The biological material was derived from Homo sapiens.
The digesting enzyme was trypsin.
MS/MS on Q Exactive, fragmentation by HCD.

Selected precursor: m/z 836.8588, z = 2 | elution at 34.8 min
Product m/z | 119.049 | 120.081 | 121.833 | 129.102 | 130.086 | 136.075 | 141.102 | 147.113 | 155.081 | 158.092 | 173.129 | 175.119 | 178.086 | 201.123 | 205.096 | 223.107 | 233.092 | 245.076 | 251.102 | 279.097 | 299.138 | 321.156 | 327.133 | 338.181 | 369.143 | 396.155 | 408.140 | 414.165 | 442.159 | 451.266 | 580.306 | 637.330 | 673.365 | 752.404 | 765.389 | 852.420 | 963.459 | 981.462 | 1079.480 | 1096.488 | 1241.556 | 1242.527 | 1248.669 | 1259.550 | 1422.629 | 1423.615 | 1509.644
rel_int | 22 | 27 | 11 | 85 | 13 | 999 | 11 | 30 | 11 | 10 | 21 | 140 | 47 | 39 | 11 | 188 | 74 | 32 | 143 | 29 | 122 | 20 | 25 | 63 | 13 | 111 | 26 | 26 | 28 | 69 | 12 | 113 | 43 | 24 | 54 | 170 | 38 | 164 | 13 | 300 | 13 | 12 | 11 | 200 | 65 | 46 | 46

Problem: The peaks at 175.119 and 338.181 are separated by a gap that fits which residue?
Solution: Observed 163.062, residue mass 163.063, matched to tyrosine (Y).

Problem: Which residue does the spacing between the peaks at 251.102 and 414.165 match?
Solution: Between the peaks lies a gap of 163.063, matching tyrosine (Y), for which the residue mass is 163.063.

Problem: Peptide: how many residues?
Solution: The peptide has 13 residues.

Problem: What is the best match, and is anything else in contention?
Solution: YSYYDESQGEIYR (confidence 0.99)

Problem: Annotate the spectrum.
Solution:
136.08,imm Y
1096.49,y9
1259.55,y10
223.11,a2
852.42,y7
981.46,y8
251.10,b2
175.12,y1
299.14,int(YY-28)
637.33,y5
396.16,b3-18
233.09,b2-18
451.27,y3
338.18,y2
765.39,y6
1509.64,y12
963.46,y8-18
245.08,int(DE)
279.10,int(YD)
442.16,int(YYD)
414.17,b3
408.14,int(YDE)
327.13,int(YY)
321.16,y2-17
580.31,y4
1242.53,y10-17
158.09,y1-17

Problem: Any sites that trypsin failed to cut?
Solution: Count: 0.

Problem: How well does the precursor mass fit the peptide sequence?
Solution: Expected m/z 836.8599; deviation -1.3 ppm.

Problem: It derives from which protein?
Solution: Protein MEMO1 (MEMO1, Q9Y316), residues 199 to 211.

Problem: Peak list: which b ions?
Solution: b2 and b3.